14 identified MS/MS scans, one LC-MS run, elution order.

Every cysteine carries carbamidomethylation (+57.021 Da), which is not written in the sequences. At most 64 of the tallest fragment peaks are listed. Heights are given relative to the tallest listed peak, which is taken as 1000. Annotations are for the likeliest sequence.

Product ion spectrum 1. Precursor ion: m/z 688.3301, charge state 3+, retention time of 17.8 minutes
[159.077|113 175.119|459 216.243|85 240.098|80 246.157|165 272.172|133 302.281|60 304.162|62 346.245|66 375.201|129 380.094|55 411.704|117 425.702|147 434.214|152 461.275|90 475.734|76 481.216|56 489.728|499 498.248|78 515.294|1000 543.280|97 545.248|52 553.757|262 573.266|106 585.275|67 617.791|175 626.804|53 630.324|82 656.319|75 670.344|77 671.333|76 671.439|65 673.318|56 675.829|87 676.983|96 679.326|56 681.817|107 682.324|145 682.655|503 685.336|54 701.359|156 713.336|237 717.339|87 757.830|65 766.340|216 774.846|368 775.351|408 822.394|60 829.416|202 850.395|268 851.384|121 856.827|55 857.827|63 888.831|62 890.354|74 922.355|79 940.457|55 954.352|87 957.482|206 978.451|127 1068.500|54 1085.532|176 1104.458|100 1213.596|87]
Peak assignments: 175.12 -> y1, 246.16 -> y2, 515.29 -> y5, 630.32 -> y6, 701.36 -> y7, 829.42 -> y8, 957.48 -> y9, 1085.53 -> y10, 543.28 -> y10++, 1213.60 -> y11, 675.83 -> y12++, 585.28 -> b6, 713.34 -> b7, 850.40 -> b8, 425.70 -> b8++, 978.45 -> b9, 489.73 -> b9++, 553.76 -> b10++, 617.79 -> b11++, 681.82 -> b12++, 717.34 -> b13++, 774.85 -> b14++, 940.46 -> y9-NH3, 1068.50 -> y10-NH3, 481.22 -> b9-NH3++, 545.25 -> b10-NH3++, 766.34 -> b14-NH3++, 685.34 -> a7, 822.39 -> a8, 682.32 -> parent-H2O+++, 682.66 -> parent-NH3+++, 775.35 -> b14++ iso1
Top hit: RGGEGQQHQQQQADPTAAR
Assignment confidence: near certain
Modifications: none
Error: -0.2 ppm

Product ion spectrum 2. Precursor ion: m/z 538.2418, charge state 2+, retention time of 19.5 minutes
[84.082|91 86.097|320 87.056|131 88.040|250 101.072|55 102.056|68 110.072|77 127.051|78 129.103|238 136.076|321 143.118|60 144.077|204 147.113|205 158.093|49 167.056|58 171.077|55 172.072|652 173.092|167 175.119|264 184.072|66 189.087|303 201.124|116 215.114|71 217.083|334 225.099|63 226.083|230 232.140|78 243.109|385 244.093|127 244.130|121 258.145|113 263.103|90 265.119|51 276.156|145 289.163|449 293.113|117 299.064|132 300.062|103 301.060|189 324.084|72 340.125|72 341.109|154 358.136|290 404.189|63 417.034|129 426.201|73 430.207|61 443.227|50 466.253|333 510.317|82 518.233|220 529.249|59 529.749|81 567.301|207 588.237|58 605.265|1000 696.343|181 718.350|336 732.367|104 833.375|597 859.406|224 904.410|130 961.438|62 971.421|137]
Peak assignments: 175.12 -> y1, 289.16 -> y2, 404.19 -> y3, 518.23 -> y4, 605.27 -> y5, 718.35 -> y6, 833.38 -> y7, 904.41 -> y8, 961.44 -> y9, 172.07 -> b2, 243.11 -> b3, 358.14 -> b4, 158.09 -> y1-NH3, 588.24 -> y5-NH3, 225.10 -> b3-H2O, 226.08 -> b3-NH3, 340.13 -> b4-H2O, 341.11 -> b4-NH3, 87.06 -> a1, 144.08 -> a2, 215.11 -> a3, 201.12 -> IS internal, 244.09 -> GAD internal, 86.10 -> Imm-L/I, 88.04 -> Imm-D
Top hit: NGADISNDNR
Assignment confidence: near certain
Modifications: none
Error: +0.0 ppm

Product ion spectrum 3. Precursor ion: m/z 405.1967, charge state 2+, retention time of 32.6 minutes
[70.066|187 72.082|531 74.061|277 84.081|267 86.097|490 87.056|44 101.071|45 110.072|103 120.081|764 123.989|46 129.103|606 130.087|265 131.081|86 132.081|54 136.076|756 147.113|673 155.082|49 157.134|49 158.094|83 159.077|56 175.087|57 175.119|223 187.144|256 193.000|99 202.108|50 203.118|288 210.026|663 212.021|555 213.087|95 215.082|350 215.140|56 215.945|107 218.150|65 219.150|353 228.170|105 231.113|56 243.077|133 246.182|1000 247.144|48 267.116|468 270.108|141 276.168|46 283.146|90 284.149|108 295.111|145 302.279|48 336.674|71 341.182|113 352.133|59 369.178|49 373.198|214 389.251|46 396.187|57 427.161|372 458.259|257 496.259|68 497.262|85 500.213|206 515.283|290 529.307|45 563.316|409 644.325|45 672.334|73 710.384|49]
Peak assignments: 147.11 -> y1, 246.18 -> y2, 458.26 -> y4, 515.28 -> y5, 295.11 -> b2, 352.13 -> b3, 129.10 -> y1-H2O, 130.09 -> y1-NH3, 228.17 -> y2-H2O, 231.11 -> b2-CH4SO, 500.21 -> b5-CH4SO, 267.12 -> a2, 373.20 -> parent-CH4SO++, 270.11 -> GPD internal, 369.18 -> GPDV internal, 70.07 -> Imm-P, 72.08 -> Imm-V, 84.08 -> Imm-K-NH3, 120.08 -> Imm-F
Top hit: M(ox)FGPDVK
Assignment confidence: near certain
Modifications: oxidation on M1
Error: -0.1 ppm

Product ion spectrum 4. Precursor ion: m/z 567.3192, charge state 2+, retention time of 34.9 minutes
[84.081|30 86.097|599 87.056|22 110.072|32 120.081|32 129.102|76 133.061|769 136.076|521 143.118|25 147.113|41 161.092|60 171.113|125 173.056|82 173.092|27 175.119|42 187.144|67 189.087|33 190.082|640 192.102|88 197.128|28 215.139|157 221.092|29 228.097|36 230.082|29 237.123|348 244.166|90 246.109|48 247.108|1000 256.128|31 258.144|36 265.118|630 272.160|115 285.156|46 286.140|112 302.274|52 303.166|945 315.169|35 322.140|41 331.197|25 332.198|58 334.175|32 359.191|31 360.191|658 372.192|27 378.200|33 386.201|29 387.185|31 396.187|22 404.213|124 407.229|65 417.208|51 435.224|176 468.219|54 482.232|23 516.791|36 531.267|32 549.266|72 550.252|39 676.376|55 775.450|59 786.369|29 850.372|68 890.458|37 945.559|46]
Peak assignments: 147.11 -> y1, 244.17 -> y2, 676.38 -> y5, 775.45 -> y6, 945.56 -> y8, 516.79 -> y9++, 189.09 -> b2, 246.11 -> b3, 359.19 -> b4, 890.46 -> b8, 129.10 -> y1-H2O, 228.10 -> b3-H2O, 161.09 -> a2, 331.20 -> a4, 84.08 -> Imm-K-NH3, 86.10 -> Imm-L/I, 120.08 -> Imm-F
Top hit: TSGLVFREPK
Assignment confidence: very likely
Modifications: none
Error: -0.2 ppm

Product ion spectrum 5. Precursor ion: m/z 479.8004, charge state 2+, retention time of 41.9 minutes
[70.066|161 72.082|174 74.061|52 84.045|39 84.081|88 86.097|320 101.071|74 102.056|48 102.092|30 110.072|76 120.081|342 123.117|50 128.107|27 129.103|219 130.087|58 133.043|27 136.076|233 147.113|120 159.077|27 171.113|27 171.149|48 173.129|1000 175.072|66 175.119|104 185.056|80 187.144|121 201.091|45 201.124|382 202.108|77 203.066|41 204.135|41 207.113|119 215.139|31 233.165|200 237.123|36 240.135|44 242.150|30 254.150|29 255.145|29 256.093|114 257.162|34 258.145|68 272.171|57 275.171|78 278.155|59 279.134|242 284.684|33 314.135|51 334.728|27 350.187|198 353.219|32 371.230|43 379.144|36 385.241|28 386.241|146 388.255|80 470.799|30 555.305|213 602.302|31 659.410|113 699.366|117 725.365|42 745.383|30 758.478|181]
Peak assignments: 147.11 -> y1, 275.17 -> y2, 388.26 -> y3, 659.41 -> y6, 758.48 -> y7, 201.12 -> b2, 129.10 -> y1-H2O, 130.09 -> y1-NH3, 257.16 -> y2-H2O, 258.15 -> y2-NH3, 371.23 -> y3-NH3, 74.06 -> a1, 173.13 -> a2, 470.80 -> parent-H2O++, 72.08 -> Imm-V, 84.05 -> Imm-Q-NH3, 84.08 -> Imm-K-NH3, 86.10 -> Imm-L/I, 101.07 -> Imm-Q
Top hit: TVVGTIIQK
Assignment confidence: near certain
Modifications: none
Error: +0.4 ppm

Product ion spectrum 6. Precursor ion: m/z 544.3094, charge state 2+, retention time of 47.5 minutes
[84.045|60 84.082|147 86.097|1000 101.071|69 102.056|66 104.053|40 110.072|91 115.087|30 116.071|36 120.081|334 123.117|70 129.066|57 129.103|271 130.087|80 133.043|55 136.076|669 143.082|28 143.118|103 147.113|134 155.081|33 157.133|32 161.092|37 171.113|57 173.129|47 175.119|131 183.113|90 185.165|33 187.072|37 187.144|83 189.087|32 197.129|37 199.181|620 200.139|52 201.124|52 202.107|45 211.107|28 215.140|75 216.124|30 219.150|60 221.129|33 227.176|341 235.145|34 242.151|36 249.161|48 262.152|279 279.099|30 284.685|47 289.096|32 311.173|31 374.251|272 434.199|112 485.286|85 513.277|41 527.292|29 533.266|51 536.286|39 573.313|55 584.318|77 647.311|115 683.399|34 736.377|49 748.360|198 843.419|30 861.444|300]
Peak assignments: 175.12 -> y1, 262.15 -> y2, 434.20 -> y4, 533.27 -> y5, 647.31 -> y6, 748.36 -> y7, 861.44 -> y8, 227.18 -> b2, 199.18 -> a2, 187.14 -> LT-CO internal, 197.13 -> LT-H2O internal, 215.14 -> LT internal, 86.10 -> Imm-L/I
Top hit: LILTNVGDSR
Assignment confidence: near certain
Modifications: none
Error: +0.8 ppm

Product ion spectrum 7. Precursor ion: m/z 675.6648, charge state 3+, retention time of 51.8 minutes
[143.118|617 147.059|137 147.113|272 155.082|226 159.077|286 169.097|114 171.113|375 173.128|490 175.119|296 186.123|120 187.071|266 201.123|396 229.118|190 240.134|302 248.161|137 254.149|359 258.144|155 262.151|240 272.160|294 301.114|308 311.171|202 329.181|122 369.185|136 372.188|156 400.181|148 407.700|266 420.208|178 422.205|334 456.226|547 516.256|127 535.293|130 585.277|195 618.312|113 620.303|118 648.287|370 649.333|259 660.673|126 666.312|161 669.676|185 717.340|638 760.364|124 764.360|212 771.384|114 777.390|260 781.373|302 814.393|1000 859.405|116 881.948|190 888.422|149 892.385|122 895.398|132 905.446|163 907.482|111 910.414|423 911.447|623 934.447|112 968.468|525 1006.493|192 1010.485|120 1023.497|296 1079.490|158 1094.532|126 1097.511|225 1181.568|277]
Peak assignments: 147.11 -> y1, 420.21 -> y4, 717.34 -> y7, 814.39 -> y8, 407.70 -> y8++, 911.45 -> y9, 456.23 -> y9++, 968.47 -> y10, 1097.51 -> y11, 187.07 -> b2, 301.11 -> b3, 400.18 -> b4, 186.12 -> y2-H2O, 1079.49 -> y11-H2O, 159.08 -> a2, 372.19 -> a4, 311.17 -> QSL-H2O internal, 329.18 -> QSL internal
Top hit: GENVQSLTVEGPPPAEDTGK
Assignment confidence: near certain
Modifications: none
Error: +1.4 ppm

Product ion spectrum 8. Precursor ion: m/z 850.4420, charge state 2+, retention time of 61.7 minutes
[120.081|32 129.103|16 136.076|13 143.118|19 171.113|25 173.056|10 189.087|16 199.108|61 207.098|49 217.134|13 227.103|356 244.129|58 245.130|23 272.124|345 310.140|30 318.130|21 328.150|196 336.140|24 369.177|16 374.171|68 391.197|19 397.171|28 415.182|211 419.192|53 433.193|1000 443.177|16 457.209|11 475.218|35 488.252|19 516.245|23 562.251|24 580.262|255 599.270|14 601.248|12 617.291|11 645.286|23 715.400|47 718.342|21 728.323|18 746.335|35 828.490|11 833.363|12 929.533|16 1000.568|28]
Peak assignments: 715.40 -> y6, 828.49 -> y7, 929.53 -> y8, 1000.57 -> y9, 171.11 -> b2, 601.25 -> b6, 129.10 -> y1-H2O, 143.12 -> a2
Top hit: AVADEDVATLPLEQTK
Assignment confidence: very likely
Modifications: none
Error: +1.1 ppm

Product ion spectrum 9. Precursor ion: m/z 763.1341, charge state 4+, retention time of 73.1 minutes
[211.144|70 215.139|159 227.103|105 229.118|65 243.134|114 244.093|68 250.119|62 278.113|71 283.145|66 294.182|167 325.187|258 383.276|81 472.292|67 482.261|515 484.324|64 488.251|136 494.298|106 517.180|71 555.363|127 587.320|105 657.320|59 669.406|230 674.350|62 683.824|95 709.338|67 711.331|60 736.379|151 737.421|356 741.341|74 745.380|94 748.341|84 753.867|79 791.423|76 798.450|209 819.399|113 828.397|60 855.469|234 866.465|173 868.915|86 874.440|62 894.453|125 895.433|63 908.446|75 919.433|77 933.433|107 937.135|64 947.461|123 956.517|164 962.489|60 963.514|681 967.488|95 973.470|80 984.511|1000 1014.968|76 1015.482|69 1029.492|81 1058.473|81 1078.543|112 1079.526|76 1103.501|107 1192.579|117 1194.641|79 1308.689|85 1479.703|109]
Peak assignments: 294.18 -> y2, 494.30 -> y4, 737.42 -> y7, 866.47 -> y8, 963.51 -> y9, 482.26 -> y9++, 1078.54 -> y10, 1192.58 -> y11, 1479.70 -> y14, 383.28 -> b3, 484.32 -> b4, 555.36 -> b5, 669.41 -> b6, 798.45 -> b7, 855.47 -> b8, 984.51 -> b9, 1194.64 -> b11, 1308.69 -> b12, 736.38 -> b13++, 919.43 -> y17-H2O++, 967.49 -> b9-NH3, 956.52 -> a9, 211.14 -> PL internal, 215.14 -> LT internal, 227.10 -> EP internal, 244.09 -> NE internal, 250.12 -> NY-CO internal, 278.11 -> NY internal, 325.19 -> PLN internal, 488.25 -> PLNY internal, 587.32 -> PLNYV internal, 674.35 -> PLNYVS internal
Top hit: RILTANEGEPLNYVSAENDPEGSVSIFK
Assignment confidence: near certain
Modifications: none
Error: +1.1 ppm

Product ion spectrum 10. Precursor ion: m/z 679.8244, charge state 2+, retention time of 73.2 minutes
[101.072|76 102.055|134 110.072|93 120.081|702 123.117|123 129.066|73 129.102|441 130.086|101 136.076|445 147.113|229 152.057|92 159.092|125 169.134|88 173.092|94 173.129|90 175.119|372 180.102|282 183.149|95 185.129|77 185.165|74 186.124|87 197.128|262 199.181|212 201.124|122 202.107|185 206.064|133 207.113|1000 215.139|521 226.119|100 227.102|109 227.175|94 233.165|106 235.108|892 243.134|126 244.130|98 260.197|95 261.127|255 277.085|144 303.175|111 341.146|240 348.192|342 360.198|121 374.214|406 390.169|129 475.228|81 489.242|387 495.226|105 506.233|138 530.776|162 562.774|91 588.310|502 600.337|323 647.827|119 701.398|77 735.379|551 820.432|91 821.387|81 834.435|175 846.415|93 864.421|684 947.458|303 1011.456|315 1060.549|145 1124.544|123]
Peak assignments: 175.12 -> y1, 303.18 -> y2, 374.21 -> y3, 489.24 -> y4, 588.31 -> y5, 735.38 -> y6, 864.42 -> y7, 1011.46 -> y8, 506.23 -> y8++, 1124.54 -> y9, 562.77 -> y9++, 235.11 -> b2, 348.19 -> b3, 495.23 -> b4, 846.42 -> y7-H2O, 947.46 -> y8-CH4SO, 1060.55 -> y9-CH4SO, 530.78 -> y9-CH4SO++, 207.11 -> a2, 647.83 -> parent-CH4SO++, 261.13 -> LM(ox) internal, 277.09 -> M(ox)E internal, 390.17 -> LM(ox)E internal, 101.07 -> Imm-Q, 102.06 -> Imm-E, 120.08 -> Imm-F
Top hit: SFLM(ox)EFVDAQR
Assignment confidence: near certain
Modifications: oxidation on M4
Error: +0.4 ppm

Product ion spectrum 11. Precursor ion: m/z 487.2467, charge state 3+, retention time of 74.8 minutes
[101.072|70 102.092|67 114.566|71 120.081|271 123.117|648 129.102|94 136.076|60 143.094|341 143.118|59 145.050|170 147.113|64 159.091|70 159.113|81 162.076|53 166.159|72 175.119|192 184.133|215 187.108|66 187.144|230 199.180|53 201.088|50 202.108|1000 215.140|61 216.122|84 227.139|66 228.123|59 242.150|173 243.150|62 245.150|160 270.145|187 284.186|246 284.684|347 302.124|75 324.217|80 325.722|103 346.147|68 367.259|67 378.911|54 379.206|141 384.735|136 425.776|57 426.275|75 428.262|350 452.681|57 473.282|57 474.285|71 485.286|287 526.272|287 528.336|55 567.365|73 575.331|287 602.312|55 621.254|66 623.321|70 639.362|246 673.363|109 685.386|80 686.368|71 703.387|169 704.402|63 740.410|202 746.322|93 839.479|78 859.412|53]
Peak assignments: 175.12 -> y1, 379.21 -> y3, 639.36 -> y5, 740.41 -> y6, 839.48 -> y7, 187.11 -> b2, 621.25 -> b6, 159.11 -> a2, 120.08 -> Imm-F
Top hit: VSDATM(ox)VTLFGFR
Assignment confidence: near certain
Modifications: oxidation on M6
Error: +0.4 ppm

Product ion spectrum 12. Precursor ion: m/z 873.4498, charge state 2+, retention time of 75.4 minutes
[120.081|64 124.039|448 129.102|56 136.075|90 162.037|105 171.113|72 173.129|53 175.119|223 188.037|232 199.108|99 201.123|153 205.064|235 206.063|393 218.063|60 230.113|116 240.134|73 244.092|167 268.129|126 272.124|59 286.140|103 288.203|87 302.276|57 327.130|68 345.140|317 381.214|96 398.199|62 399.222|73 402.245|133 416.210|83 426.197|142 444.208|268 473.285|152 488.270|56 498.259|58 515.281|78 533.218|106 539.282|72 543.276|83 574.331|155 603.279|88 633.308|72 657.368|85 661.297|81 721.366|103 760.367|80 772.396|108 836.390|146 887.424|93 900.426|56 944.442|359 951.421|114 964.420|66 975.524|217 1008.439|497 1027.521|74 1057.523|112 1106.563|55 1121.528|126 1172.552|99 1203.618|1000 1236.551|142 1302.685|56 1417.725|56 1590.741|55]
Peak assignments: 175.12 -> y1, 975.52 -> y8, 488.27 -> y8++, 1106.56 -> y9, 1203.62 -> y10, 1302.69 -> y11, 201.12 -> b2, 444.21 -> b5, 543.28 -> b6, 240.13 -> b3-H2O, 426.20 -> b5-H2O, 173.13 -> a2, 416.21 -> a5, 515.28 -> a6, 230.11 -> TGA internal, 244.09 -> GAD internal, 286.14 -> ADV internal, 345.14 -> TGAD internal, 136.08 -> Imm-Y
Top hit: VTGADVPMPYALNLER
Assignment confidence: very likely
Modifications: none
Error: +1.9 ppm

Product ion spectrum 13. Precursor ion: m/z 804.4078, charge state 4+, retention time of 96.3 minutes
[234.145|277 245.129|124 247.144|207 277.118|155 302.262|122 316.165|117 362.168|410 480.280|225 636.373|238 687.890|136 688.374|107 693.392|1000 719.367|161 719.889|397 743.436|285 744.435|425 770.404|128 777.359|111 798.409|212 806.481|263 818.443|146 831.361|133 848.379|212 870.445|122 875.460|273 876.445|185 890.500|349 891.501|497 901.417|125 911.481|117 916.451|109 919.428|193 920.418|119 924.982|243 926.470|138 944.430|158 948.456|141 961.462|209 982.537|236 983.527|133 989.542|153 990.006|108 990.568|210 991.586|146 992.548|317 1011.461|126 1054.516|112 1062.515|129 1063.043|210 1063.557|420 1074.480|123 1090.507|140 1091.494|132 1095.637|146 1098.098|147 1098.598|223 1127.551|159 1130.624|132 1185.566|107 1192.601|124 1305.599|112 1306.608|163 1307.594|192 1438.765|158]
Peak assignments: 798.41 -> y7, 911.48 -> y8, 982.54 -> y9, 1095.64 -> y10, 1438.77 -> y13, 719.89 -> y13++, 770.40 -> y14++, 870.45 -> y16++, 919.43 -> b8, 687.89 -> y13-CH4SO++, 901.42 -> b8-H2O
Top hit: WTSNPVSFPFALQEATPM(ox)VIAIAHDINTK
Assignment confidence: very likely
Modifications: oxidation on M18
Error: -4.6 ppm
Probable second peptide in the scan: VFDVTDGNIEFEVNTVDKEAGEIGGVFVSK, charge 4, m/z 804.40; its peaks: 234.15 -> y2, 247.14 -> b2, 362.17 -> b3, 480.28 -> y4, 636.37 -> y6, 693.39 -> y7, 848.38 -> b8, 961.46 -> b9, 1090.51 -> b10

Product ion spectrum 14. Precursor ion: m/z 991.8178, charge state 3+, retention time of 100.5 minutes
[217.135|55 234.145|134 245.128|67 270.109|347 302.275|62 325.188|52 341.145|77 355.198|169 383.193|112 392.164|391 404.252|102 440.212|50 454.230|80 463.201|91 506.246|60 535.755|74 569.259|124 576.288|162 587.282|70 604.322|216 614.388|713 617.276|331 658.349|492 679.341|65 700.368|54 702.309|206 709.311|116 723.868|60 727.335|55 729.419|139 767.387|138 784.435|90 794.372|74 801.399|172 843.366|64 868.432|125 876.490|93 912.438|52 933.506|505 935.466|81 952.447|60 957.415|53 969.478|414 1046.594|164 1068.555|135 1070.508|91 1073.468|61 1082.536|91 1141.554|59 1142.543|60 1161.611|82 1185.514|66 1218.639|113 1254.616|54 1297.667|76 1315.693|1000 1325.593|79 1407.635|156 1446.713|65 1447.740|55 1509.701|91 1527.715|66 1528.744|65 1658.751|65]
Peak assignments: 234.15 -> y2, 404.25 -> y4, 614.39 -> y6, 729.42 -> y7, 876.49 -> y8, 933.51 -> y9, 1046.59 -> y10, 1161.61 -> y11, 1218.64 -> y12, 1315.69 -> y13, 658.35 -> y13++, 1446.71 -> y14, 723.87 -> y14++, 576.29 -> b5, 801.40 -> b7, 1141.55 -> b10, 1254.62 -> b11, 1527.72 -> b14, 1658.75 -> b15, 1297.67 -> y13-H2O, 1142.54 -> y22-NH3++, 1509.70 -> b14-H2O, 217.14 -> PF-CO internal, 245.13 -> PF internal, 270.11 -> PGD internal, 341.15 -> PEN internal, 383.19 -> PGDI internal, 392.16 -> PFM(ox) internal, 440.21 -> PGDIG internal, 454.23 -> PENL internal, 569.26 -> PENLD internal, 587.28 -> PGDIGF internal, 617.28 -> PFM(ox)PQ internal, 679.34 -> PQPENL internal
Top hit: AIPFM(ox)PQPENLDGTMPGDIGFDPLGLSK
Assignment confidence: near certain
Modifications: oxidation on M5
Error: +0.5 ppm

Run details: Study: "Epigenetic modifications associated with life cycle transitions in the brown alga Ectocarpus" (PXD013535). The sample derives from Ectocarpus siliculosus. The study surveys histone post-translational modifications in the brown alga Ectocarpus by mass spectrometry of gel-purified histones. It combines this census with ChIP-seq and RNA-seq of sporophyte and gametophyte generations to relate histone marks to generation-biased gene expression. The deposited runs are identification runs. Experimental condition: strain: Ec32; material: histones from isolated nuclei; extract: acid-extracted histones, SDS-PAGE gel band, protease digest. The protease used was trypsin. Setup: Q Exactive HF-X, HCD.